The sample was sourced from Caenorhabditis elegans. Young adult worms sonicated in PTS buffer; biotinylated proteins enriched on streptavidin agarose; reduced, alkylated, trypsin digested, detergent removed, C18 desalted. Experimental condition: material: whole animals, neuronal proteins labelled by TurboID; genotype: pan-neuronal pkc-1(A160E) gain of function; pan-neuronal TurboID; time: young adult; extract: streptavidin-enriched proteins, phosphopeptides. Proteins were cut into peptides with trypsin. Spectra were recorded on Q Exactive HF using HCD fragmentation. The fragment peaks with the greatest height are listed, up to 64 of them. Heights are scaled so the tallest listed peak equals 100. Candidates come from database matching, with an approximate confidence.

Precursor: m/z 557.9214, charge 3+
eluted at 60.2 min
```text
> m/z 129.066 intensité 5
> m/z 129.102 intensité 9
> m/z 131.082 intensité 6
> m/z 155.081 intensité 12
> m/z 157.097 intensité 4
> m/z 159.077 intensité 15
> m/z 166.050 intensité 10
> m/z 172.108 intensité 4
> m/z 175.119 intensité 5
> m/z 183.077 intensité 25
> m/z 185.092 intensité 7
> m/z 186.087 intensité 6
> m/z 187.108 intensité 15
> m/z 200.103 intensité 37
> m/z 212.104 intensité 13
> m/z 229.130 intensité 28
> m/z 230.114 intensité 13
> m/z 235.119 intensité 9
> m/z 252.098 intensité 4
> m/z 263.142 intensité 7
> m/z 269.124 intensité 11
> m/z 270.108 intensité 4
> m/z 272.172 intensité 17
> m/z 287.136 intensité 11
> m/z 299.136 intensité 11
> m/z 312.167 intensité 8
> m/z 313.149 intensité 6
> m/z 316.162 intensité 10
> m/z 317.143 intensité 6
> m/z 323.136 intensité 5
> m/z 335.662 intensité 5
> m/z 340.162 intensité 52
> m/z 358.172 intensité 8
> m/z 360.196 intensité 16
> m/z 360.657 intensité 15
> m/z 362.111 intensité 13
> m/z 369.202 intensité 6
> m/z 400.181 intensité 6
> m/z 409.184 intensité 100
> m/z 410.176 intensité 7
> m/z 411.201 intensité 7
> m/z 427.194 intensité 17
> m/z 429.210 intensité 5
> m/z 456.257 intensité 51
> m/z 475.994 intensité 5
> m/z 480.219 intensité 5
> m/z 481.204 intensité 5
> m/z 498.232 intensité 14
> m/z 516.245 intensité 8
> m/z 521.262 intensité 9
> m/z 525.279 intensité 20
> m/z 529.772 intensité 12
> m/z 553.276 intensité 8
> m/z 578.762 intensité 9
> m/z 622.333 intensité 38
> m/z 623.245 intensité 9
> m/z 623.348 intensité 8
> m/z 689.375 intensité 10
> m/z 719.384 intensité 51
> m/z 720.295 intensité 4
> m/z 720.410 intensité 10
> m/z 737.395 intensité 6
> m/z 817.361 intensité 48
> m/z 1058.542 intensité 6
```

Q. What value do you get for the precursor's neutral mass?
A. The expression (m/z − 1.00728) × 3 evaluates to 1670.742 Da.

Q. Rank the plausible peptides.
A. AQSAASPGGQPPS(+79.97)PSPR (high, 98%)

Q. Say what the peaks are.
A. 175.12 is y1; 272.17 is y2; 456.26 is y4; 360.66 is y6++; 817.36 is y7; 409.18 is y7++; 578.76 is y11++; 200.10 is b2; 287.14 is b3; 358.17 is b4; 429.21 is b5; 516.25 is b6; 525.28 is y5-H3PO4; 263.14 is y5-H3PO4++; 622.33 is y6-H3PO4; 719.38 is y7-H3PO4; 360.20 is y7-H3PO4++; 400.18 is y7-H2O++; 1058.54 is y11-H3PO4; 529.77 is y11-H3PO4++; 183.08 is b2-NH3; 269.12 is b3-H2O; 270.11 is b3-NH3; 340.16 is b4-H2O; 411.20 is b5-H2O; 498.23 is b6-H2O; 172.11 is a2; 131.08 is SA-CO internal; 155.08 is PG internal; 157.10 is SP-CO internal; 159.08 is SA internal; 185.09 is SP internal; 186.09 is GQ internal; 212.10 is PGG internal; 230.11 is SAA internal; 299.14 is SPGG internal; 313.15 is ASPG internal; 317.14 is SAAS internal; 362.11 is PPS(+79.97) internal

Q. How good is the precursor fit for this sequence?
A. The m/z calculates to 557.9211, so the error is +0.6 ppm.

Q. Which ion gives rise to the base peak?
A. m/z 409.184 is assigned as y7++, that is, the last 7 residues (PPSPSPR), charge 2+.

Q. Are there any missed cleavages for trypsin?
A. Zero.